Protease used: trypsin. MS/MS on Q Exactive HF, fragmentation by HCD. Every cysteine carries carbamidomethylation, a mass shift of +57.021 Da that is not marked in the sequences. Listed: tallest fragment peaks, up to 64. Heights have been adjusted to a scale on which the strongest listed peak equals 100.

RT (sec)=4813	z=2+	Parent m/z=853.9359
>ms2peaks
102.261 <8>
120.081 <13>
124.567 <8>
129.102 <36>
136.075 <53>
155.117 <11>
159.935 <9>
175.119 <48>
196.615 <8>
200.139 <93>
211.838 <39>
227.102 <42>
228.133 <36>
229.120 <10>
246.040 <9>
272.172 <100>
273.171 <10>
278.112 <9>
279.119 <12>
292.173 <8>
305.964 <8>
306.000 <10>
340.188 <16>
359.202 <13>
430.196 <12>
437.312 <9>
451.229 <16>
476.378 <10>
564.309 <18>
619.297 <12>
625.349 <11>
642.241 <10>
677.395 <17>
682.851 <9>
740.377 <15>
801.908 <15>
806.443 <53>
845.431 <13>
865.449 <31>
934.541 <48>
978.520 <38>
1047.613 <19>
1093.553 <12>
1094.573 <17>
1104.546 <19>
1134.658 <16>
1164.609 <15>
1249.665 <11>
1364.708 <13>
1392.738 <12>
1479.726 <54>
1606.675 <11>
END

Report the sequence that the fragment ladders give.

With m/z 853.9359 and charge 2+, the precursor has a neutral mass of 1705.857 Da.

Take water plus a proton (19.018) as the start and read the y series from the C-terminus:
y1 175.119: +156.101 = R
y3 451.229: +276.110 = possibly E + F (order not shown)
y4 564.309: +113.080 = L/I
y5 677.395: +113.086 = L/I
y6 806.443: +129.048 = E
y7 934.541: +128.098 = K
y8 1047.613: +113.072 = L/I
y9 1134.658: +87.045 = S
y11 1364.708: +230.050 = maybe D + D
y12 1479.726: +115.018 = D
From the last y ion to the intact peptide (MH+): 227.14 = possibly A + R, or L/I + N, or Q + V (order not shown)

What the steps support is <gap 227.14>D<gap 230.050>SLKELL<gap 276.110>R; they leave the rest open. Read L as L or I.

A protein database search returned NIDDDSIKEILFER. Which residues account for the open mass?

The gap of 227.14 is NI, calculated 227.127.
The gap of 230.050 is DD, calculated 230.054.
The gap of 276.110 is FE, calculated 276.111.
The whole peptide comes to 1705.852 Da, against 1705.857 measured.

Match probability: 0.99
Fragment annotation: 120.081 [Imm-F], 175.119 [y1], 200.139 [a2], 228.133 [b2], 229.120 [int(ID)], 451.229 [y3], 564.309 [y4], 625.349 [y10++], 642.241 [b6-H2O], 677.395 [y5], 682.851 [y11++], 740.377 [y12++], 806.443 [y6], 845.431 [parent-NH3++], 934.541 [y7], 1047.613 [y8], 1134.658 [y9], 1249.665 [y10], 1364.708 [y11], 1479.726 [y12]